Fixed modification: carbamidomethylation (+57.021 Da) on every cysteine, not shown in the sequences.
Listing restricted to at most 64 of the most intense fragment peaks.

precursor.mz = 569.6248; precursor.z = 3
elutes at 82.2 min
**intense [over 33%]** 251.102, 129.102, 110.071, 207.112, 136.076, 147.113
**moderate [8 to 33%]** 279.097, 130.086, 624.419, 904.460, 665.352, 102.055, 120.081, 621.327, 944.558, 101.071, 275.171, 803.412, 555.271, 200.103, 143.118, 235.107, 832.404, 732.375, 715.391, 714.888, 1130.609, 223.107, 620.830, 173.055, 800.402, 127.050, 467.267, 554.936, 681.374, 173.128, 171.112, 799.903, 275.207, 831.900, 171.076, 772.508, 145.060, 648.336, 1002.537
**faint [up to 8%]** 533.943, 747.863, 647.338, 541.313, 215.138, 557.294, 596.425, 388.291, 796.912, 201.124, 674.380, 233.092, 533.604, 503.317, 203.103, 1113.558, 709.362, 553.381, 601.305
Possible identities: {"DYVAQQEQELDIKK": 0.99}
Calculated monoisotopic mass: 1705.8523 Da; Share of listed intensity explained: 46%; Bond coverage: 8 of 13; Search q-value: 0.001; Organism: Homo sapiens; Specificity: one end was not made by the enzyme
Fragment annotation:
m/z 101.07: imm Q
m/z 102.06: imm E
m/z 129.10: y1-H2O
m/z 130.09: y1-NH3
m/z 136.08: imm Y
m/z 147.11: y1
m/z 251.10: a2
m/z 275.21: y2
m/z 279.10: b2
m/z 388.29: y3
m/z 503.32: y4
m/z 557.29: y9-NH3++
m/z 620.83: y10-H2O++
m/z 621.33: y10-NH3++
m/z 665.35: y11++
m/z 714.89: y12++
m/z 715.39: y12++ M+1
m/z 1002.54: y8
m/z 1130.61: y9

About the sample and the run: Organism: Homo sapiens. The sample: material: brain; extract: sarkosyl-insoluble fraction; method: label-free LC-MS/MS, Q Exactive Plus. Protease for the digest: trypsin. Peptides were fragmented with HCD.